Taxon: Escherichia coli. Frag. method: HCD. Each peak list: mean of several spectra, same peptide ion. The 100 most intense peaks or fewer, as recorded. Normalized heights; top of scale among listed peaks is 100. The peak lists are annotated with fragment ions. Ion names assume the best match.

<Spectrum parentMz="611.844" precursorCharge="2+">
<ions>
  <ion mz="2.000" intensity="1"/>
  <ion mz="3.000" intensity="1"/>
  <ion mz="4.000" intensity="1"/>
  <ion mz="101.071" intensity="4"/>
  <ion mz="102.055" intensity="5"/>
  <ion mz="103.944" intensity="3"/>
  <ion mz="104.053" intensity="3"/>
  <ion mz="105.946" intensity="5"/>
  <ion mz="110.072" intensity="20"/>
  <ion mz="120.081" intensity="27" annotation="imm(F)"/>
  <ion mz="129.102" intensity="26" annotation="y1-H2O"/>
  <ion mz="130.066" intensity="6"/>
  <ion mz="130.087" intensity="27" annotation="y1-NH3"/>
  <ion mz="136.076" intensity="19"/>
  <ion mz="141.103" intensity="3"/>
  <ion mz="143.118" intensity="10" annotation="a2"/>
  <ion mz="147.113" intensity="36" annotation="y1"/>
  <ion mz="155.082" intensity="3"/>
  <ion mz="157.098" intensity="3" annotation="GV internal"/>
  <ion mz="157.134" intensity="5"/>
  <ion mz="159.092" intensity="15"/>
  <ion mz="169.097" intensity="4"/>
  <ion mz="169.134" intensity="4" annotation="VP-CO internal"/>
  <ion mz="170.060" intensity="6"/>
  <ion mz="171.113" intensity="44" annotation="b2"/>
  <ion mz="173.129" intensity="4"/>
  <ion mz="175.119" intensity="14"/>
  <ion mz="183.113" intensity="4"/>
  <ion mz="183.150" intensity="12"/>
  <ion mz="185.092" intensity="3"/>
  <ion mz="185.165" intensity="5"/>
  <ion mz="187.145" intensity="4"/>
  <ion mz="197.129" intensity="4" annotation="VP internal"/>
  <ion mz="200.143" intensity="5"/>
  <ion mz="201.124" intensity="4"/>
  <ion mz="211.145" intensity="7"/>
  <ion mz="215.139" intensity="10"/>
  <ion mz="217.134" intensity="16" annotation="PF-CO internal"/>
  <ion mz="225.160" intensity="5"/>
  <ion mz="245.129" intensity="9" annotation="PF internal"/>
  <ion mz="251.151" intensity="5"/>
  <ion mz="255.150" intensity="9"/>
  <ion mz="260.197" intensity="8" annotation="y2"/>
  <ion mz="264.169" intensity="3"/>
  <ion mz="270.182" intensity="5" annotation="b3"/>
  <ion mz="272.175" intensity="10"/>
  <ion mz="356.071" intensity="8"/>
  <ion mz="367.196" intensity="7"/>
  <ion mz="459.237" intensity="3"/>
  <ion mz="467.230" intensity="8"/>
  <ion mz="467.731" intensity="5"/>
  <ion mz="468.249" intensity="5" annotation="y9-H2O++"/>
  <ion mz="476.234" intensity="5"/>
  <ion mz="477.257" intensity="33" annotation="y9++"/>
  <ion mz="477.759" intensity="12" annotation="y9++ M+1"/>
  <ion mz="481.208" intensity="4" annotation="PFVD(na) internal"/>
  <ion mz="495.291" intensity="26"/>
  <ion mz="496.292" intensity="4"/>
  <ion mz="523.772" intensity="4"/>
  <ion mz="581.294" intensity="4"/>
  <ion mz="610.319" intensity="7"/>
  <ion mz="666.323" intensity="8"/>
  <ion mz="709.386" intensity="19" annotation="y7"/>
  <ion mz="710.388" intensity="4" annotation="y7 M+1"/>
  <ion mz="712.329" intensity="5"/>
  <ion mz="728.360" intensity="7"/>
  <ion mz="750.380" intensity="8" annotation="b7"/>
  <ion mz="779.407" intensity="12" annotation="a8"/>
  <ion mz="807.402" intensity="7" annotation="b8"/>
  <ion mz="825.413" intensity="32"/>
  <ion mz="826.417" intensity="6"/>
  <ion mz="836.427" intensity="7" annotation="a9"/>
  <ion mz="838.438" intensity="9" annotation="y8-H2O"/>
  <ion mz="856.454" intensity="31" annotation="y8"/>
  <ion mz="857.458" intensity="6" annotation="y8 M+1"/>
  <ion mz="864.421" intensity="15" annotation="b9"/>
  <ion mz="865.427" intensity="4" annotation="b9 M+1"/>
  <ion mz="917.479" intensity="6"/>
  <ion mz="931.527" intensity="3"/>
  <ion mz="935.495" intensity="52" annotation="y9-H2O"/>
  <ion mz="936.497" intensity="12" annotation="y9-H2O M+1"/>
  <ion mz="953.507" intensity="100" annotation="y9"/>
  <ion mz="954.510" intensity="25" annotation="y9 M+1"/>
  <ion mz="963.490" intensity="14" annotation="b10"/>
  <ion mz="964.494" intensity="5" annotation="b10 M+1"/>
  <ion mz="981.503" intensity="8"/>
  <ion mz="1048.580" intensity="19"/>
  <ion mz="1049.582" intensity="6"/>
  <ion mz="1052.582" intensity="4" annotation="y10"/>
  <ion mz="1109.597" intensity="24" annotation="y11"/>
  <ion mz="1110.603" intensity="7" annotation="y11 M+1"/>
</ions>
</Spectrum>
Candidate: IGVPFVDGGVIK plus a sodium ion in place of a proton (+21.982 Da), site not determined
Chance of being right: 0.99
Alternative assignments: none close
From protein: Large ribosomal subunit protein bL21 (rplU, P0AG48) | Residues: 49-60 | Protein's organism: Escherichia coli